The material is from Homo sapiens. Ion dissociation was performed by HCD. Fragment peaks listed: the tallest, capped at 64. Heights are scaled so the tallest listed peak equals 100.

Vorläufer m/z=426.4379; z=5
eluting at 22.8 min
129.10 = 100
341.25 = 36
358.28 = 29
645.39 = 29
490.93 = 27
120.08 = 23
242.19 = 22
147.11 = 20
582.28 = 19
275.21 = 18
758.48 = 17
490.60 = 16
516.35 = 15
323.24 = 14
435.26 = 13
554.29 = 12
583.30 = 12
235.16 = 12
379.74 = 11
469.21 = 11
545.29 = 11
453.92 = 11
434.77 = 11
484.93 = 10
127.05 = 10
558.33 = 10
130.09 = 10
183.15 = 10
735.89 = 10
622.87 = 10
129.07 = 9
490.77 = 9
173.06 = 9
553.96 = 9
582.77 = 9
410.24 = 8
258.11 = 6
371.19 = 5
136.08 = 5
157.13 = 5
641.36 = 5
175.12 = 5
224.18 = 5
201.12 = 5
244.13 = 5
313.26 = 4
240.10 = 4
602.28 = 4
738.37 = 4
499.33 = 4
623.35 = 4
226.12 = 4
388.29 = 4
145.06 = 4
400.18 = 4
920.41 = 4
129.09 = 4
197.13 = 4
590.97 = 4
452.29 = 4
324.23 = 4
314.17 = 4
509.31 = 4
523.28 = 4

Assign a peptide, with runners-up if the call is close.
* KLVQGDQDKTEQLEQLKK [0.99]

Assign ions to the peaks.
129.10  y1-H2O
130.09  y1-NH3
145.06  int GD-CO
147.11  y1
173.06  int GD
224.18  b2-H2O
235.16  b4^2+
240.10  int EQ-H2O
242.19  b2
244.13  int DK
258.11  int EQ
275.21  y2
313.26  a3
323.24  b3-H2O
324.23  b3-NH3
341.25  b3
371.19  int EQL
379.74  y6^2+
388.29  y3
400.18  int VQGD
434.77  y7-H2O^2+
435.26  y7-NH3^2+
452.29  b4-NH3
453.92  y11^3+
499.33  y4-NH3
509.31  b5-NH3
516.35  y4
553.96  y14^3+
554.29  y14^3+ isotope
622.87  y10^2+
623.35  b6-H2O
641.36  b6
645.39  y5
735.89  y12-NH3^2+
758.48  y6

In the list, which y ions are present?
y1, y2, y3, y4, y5, y6, y10, y11 and y14.